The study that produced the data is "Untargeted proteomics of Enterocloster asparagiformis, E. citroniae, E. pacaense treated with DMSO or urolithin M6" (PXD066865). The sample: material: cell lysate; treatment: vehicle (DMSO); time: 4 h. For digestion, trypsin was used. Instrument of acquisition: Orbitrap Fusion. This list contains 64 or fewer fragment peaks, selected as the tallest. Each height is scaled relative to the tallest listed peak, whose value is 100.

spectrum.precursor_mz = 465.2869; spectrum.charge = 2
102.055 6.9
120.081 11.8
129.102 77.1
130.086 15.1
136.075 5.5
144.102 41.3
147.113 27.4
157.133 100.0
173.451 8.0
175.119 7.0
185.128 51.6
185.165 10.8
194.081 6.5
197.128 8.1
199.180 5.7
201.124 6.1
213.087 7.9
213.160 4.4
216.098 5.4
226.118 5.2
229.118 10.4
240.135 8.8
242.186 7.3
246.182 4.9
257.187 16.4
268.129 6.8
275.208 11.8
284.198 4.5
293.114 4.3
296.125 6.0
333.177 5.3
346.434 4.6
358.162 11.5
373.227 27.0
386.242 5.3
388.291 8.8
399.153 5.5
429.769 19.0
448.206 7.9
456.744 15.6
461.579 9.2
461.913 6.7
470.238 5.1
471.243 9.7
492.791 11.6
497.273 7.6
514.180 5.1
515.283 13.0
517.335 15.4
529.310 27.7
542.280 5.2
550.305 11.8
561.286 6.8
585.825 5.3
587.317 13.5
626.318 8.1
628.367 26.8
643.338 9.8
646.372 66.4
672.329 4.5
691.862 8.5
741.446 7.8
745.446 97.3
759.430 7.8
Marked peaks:
147.113: y1
275.208: y2
388.291: y3
517.335: y4
646.372: y5
745.446: y6
373.227: y6^2
429.769: y7^2
185.128: b2
284.198: b3
542.280: b5
129.102: y1-H2O
130.086: y1-NH3
628.367: y5-H2O
157.133: a2
185.165: int. LV-CO
201.124: int. VE-CO
213.160: int. LV
229.118: int. VE
242.186: int. LK
358.162: int. VEE
471.243: int. LVEE
102.055: imm. E
Suggested sequence: ALVEELKK (prob. 0.99)
Chemical formula: C42H76N10O13
Precursor mass error: -0.1 ppm
Intensity explained: 62%
Cleavages seen: 7 of 7
Source protein: Phosphoenolpyruvate-protein phosphotransferase (ptsP, A0ABV1DEZ5)
Position in protein: 403-410
Protein's organism: Enterocloster hominis
Observed mass: 928.559 Da
Order not shown by the fragments: none